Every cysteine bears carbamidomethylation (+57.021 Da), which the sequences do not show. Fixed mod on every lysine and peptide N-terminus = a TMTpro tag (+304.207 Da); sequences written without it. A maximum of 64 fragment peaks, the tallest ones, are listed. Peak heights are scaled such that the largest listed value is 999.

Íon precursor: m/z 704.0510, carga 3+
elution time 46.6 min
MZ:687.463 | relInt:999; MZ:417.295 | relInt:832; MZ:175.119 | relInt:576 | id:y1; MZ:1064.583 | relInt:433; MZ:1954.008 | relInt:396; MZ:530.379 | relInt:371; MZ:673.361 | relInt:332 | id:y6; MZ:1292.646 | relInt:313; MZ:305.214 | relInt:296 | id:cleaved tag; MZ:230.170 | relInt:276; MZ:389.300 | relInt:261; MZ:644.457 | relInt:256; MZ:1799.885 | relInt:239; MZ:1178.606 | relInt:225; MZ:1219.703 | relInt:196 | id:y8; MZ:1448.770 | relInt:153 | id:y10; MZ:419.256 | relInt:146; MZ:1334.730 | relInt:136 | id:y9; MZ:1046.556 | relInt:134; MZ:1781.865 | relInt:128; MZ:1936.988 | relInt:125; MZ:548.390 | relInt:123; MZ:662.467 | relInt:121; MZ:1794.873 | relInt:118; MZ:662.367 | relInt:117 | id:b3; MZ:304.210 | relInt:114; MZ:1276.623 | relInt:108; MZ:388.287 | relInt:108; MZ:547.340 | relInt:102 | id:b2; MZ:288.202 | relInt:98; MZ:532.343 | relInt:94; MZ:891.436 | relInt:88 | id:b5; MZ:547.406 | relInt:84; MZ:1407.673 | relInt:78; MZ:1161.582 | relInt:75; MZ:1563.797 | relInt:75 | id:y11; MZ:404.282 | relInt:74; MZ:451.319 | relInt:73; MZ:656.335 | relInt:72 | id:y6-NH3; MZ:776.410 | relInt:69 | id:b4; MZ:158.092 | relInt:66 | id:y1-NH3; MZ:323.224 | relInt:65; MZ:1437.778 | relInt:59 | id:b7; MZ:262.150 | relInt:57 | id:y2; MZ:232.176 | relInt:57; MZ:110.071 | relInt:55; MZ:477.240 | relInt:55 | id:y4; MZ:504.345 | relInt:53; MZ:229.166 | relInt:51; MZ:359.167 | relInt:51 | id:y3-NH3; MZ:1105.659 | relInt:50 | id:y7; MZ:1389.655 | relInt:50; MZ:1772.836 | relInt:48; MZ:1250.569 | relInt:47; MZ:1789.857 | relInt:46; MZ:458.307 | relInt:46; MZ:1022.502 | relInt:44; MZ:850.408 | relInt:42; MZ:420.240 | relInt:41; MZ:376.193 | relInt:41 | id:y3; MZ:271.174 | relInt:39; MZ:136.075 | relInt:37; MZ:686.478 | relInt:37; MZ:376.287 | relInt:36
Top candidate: LEN(deam)NDNKPVTNSR
Conf.: secure, 98%
Alternatives: nothing close
Modified residues: deamidation on N3
Molecular formula: C76[13C]14H150N22[15N]4O31
Calculated monoisotopic mass: 2109.1311 Da
Error: +0.0 ppm
Explained intensity: 26%
Cleavages seen: 10 of 12
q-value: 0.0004
Residues whose order the peaks leave open: L1-E2, P8-V9

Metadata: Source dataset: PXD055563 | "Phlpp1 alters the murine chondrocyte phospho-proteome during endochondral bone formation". The biological material was derived from Mus musculus. The sample: material: chondrocytes; extract: total protein (unenriched); fraction: 10. Digestion enzyme: trypsin. These spectra were measured on Orbitrap Fusion Lumos.